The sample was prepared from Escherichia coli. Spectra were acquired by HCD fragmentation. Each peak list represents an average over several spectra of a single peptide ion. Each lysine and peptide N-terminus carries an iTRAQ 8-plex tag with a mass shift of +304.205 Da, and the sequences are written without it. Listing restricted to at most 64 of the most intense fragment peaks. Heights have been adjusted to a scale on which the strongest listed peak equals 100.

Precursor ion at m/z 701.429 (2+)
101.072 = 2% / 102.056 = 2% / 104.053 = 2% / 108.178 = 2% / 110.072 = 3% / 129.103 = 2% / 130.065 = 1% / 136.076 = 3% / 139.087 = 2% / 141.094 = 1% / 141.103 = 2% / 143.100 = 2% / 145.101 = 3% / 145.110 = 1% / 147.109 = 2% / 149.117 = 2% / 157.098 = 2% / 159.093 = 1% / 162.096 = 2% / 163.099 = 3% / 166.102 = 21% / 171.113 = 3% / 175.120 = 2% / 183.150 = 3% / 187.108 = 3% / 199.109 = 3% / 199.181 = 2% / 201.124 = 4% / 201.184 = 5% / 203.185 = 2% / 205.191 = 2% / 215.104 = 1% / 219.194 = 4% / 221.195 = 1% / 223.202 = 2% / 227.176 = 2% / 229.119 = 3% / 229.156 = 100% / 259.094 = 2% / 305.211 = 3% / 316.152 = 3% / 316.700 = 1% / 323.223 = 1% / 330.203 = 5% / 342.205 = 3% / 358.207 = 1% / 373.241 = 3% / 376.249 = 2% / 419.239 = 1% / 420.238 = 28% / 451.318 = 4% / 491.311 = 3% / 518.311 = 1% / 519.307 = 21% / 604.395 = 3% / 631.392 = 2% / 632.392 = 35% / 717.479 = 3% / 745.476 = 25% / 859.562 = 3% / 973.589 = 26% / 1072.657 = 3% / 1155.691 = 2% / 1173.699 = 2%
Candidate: DVLLLDVTPL, 99%
Modifications: only the fixed ones
Explained intensity: 73%
Backbone bonds with an ion: 7 of 9
Protein match: Chaperone protein DnaK (dnaK, P0A6Y8)
Position in protein: 388-397
Order not fixed by the main ion series: L5-D6, P9-L10
Assignments: 229.156 [y2+] | 330.203 [y3+] | 420.238 [b1+] | 519.307 [b2+] | 632.392 [b3+] | 745.476 [b4+] | 973.589 [b6+] | 1072.657 [b7+] | 1173.699 [b8+] | 1155.691 [b8-H2O+] | 491.311 [a2+] | 604.395 [a3+] | 717.479 [a4+] | 171.113 [internal-TP-CO] | 187.108 [internal-DV-CO] | 199.109 [internal-TP] | 199.181 [internal-LL-CO] | 201.124 [internal-VT] | 215.104 [internal-DV] | 227.176 [internal-LL] | 229.119 [internal-LD] | 316.152 [internal-DVT] | 342.205 [internal-LLD] | 305.211 [intact tag]